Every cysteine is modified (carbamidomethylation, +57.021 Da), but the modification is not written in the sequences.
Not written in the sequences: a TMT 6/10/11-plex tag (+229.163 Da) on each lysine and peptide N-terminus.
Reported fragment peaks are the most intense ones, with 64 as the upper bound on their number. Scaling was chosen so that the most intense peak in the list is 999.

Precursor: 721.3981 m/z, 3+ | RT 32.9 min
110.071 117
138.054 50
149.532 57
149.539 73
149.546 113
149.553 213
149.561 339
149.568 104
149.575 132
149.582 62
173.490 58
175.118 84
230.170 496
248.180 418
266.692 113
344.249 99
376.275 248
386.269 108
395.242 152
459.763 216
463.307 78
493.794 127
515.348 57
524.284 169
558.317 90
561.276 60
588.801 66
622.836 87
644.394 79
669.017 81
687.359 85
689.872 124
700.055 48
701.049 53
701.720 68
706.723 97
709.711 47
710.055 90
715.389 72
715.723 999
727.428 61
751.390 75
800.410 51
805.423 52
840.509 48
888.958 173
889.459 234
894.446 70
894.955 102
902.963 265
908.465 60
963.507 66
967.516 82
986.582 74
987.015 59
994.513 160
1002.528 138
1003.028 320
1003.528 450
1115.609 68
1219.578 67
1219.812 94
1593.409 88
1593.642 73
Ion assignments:
715.723  p-NH3+++
230.170  whole tag
376.275  y1
889.459  y13++ 13C
459.763  y5++
888.958  y13++
524.284  y6++
395.242  y4++
493.794  b7++
266.692  y2++
386.269  b1
558.317  b8++
622.836  b9++
687.359  b10++
644.394  y3-NH3
751.390  b11++
986.582  b7
715.389  p-H2O+++
588.801  y7++
727.428  b5-NH3
515.348  y2-NH3
840.509  b6-NH3
Peptide: RVSTALEEEEQERK
How sure: 99%
PTMs: only the fixed ones; Chemical formula: C85[13C]8H158N24[15N]2O32; Monoisotopic mass: 2161.1745 Da; Share of listed intensity explained: 44%; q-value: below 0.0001

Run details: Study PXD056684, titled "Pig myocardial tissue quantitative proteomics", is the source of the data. Organism: Sus scrofa domesticus. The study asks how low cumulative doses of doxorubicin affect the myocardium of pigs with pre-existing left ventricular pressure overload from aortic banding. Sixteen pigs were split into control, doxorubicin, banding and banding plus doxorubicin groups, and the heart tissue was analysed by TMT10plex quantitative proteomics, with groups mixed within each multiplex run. Conditions of this sample: strain: Large White; material: myocardial tissue. Proteins were digested with trypsin. Fragmentation was carried out by HCD, with Orbitrap Fusion as the instrument.